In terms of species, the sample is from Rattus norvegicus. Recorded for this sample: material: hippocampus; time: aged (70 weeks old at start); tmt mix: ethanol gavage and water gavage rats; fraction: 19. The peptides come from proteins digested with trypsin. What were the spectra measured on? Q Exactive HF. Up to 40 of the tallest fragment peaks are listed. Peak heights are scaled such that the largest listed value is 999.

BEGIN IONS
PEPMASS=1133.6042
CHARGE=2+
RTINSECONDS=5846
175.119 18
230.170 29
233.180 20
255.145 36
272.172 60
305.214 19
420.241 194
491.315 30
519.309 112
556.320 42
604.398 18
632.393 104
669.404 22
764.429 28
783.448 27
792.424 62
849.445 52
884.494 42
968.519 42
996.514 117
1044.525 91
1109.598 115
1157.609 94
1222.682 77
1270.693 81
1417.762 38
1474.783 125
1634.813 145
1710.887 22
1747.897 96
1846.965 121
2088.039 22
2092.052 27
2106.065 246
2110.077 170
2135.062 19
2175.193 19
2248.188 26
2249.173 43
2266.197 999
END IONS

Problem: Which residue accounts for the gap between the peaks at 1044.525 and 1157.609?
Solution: The gap equals 113.084 and corresponds to leucine or isoleucine (L/I), which has a residue mass of 113.084.

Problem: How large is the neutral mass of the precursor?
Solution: 2265.194 Da, calculated as (m/z − 1.00728) × 2.

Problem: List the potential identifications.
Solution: [TMTpro]-DVLC[Carbamidomethyl]GFLLC[Carbamidomethyl]TNIGNIPR
Reliability: 99%

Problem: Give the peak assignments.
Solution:
| m/z | ion |
|---|---|
| 175.119 | y1 |
| 255.145 | y2-NH3 |
| 272.172 | y2 |
| 305.214 | cleaved tag |
| 420.241 | b1 |
| 491.315 | a2 |
| 519.309 | b2 |
| 556.320 | y5 |
| 604.398 | a3 |
| 632.393 | b3 |
| 669.404 | y6 |
| 764.429 | a4 |
| 783.448 | y7 |
| 792.424 | b4 |
| 849.445 | b5 |
| 884.494 | y8 |
| 968.519 | a6 |
| 996.514 | b6 |
| 1044.525 | y9 |
| 1109.598 | b7 |
| 1157.609 | y10 |
| 1222.682 | b8 |
| 1270.693 | y11 |
| 1417.762 | y12 |
| 1474.783 | y13 |
| 1634.813 | y14 |
| 1710.887 | b12 |
| 1747.897 | y15 |
| 1846.965 | y16 |
| 2266.197 | prec |

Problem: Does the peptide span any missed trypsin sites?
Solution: No.

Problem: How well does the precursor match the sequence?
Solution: theoretical_mz=1133.6040; error=+0.2 ppm.

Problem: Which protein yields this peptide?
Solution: ADAM metallopeptidase domain 22 (Adam22, A0A8I5Y6E8), residues 594 to 610; it is shared, with other genes numbering 2.

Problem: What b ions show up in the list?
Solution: b1, b2, b3, b4, b5, b6, b7, b8 and b12.